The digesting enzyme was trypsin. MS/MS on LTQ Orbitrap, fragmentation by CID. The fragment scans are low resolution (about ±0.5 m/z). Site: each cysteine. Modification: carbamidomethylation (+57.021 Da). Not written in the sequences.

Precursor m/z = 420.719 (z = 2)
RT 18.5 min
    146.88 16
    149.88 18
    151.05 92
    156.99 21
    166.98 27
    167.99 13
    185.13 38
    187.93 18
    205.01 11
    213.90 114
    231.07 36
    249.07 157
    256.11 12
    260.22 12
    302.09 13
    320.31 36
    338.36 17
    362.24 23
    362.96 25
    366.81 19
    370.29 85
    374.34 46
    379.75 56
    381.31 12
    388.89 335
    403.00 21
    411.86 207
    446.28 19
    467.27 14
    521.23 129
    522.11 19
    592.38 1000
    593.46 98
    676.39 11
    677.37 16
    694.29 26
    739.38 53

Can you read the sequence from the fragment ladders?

The precursor, m/z 420.719 with charge state 2+, has neutral mass 839.423 Da.

y ions read from the C-terminal end; the starting point is water plus a proton (19.018):
y2 260.22: +241.20 = perhaps K/Q + L/I (order unknown)
y3 374.34: +114.12 = N
y4 521.23: +146.89 = F
y5 592.38: +71.15 = A
y6 739.38: +147.00 = a mass that would fit F, or M(+15.99)
MH+ exceeds the last y ion by 101.05, corresponding to T

Here is the b series, read from the N-terminus and starting from a proton (1.007):
b2 249.07: +248.06 = perhaps F + T, or M(+15.99) + T (order unknown)
b3 320.31: +71.24 = A
b? 694.29: +373.98 = an unresolved gap
From the last b ion to the whole peptide (MH+, less water): 128.13 = K/Q

Between the cleavages of b 694.29 and y 260.22, by the precursor mass: 113.07 = L/I

Result: T<gap 147.00>AFNL(K/Q), incomplete where a mass is shown. Read L as L or I.

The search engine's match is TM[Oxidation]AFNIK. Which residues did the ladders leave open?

147.00: M[Oxidation], 147.035 by calculation
Its calculated mass is 839.421 Da, and the precursor gives 839.423.

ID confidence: confident
Fragment ions:
592.38 → y5
411.86 → prec-H2O++
249.07 → b2
521.23 → y4
593.46 → y5 isotope
370.29 → y6++
739.38 → y6
374.34 → y3
231.07 → b2-H2O
320.31 → b3
694.29 → b6
522.11 → y4 isotope
260.22 → y2